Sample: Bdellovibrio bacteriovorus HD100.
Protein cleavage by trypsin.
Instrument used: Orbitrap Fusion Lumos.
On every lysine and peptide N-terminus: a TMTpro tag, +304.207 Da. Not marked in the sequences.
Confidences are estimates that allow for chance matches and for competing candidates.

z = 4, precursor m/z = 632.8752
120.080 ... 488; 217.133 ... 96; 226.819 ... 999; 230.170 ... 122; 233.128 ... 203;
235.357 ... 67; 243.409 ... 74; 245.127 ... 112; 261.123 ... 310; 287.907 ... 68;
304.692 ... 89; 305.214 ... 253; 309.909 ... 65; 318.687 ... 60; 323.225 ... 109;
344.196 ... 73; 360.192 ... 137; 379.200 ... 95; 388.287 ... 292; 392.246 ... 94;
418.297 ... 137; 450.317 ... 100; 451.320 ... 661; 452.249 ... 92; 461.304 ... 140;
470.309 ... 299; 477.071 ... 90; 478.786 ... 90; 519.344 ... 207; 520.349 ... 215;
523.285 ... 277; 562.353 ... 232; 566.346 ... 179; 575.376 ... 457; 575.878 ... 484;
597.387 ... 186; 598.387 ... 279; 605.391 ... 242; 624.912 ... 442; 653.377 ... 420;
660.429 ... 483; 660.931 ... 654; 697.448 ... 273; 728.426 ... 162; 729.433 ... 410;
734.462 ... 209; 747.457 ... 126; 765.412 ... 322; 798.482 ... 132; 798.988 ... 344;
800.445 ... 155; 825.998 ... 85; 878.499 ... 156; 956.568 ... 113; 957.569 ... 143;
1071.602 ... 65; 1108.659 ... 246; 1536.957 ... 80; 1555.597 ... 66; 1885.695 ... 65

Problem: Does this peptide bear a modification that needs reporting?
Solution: Yes. On the peptide: oxidation on M1.

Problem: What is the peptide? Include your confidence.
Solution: M[Oxidation]ALELFKPFVYNK, secure

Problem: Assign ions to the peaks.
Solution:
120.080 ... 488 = F immonium; 217.133 ... 96 = ?; 226.819 ... 999 = ?; 230.170 ... 122 = ?; 233.128 ... 203 = ?;
235.357 ... 67 = ?; 243.409 ... 74 = ?; 245.127 ... 112 = ?; 261.123 ... 310 = ?; 287.907 ... 68 = ?;
304.692 ... 89 = ?; 305.214 ... 253 = tag ion; 309.909 ... 65 = ?; 318.687 ... 60 = ?; 323.225 ... 109 = ?;
344.196 ... 73 = int. PFV; 360.192 ... 137 = ?; 379.200 ... 95 = ?; 388.287 ... 292 = ?; 392.246 ... 94 = ?;
418.297 ... 137 = ?; 450.317 ... 100 = ?; 451.320 ... 661 = y(1); 452.249 ... 92 = b(1); 461.304 ... 140 = ?;
470.309 ... 299 = ?; 477.071 ... 90 = ?; 478.786 ... 90 = ?; 519.344 ... 207 = ?; 520.349 ... 215 = ?;
523.285 ... 277 = b(2); 562.353 ... 232 = ?; 566.346 ... 179 = ?; 575.376 ... 457 = ?; 575.878 ... 484 = ?;
597.387 ... 186 = ?; 598.387 ... 279 = ?; 605.391 ... 242 = ?; 624.912 ... 442 = ?; 653.377 ... 420 = ?;
660.429 ... 483 = ?; 660.931 ... 654 = ?; 697.448 ... 273 = ?; 728.426 ... 162 = y(3); 729.433 ... 410 = b(7)++;
734.462 ... 209 = ?; 747.457 ... 126 = ?; 765.412 ... 322 = b(4); 798.482 ... 132 = ?; 798.988 ... 344 = ?;
800.445 ... 155 = ?; 825.998 ... 85 = y(8)++; 878.499 ... 156 = b(5); 956.568 ... 113 = ?; 957.569 ... 143 = ?;
1071.602 ... 65 = y(6); 1108.659 ... 246 = ?; 1536.957 ... 80 = ?; 1555.597 ... 66 = ?; 1885.695 ... 65 = ?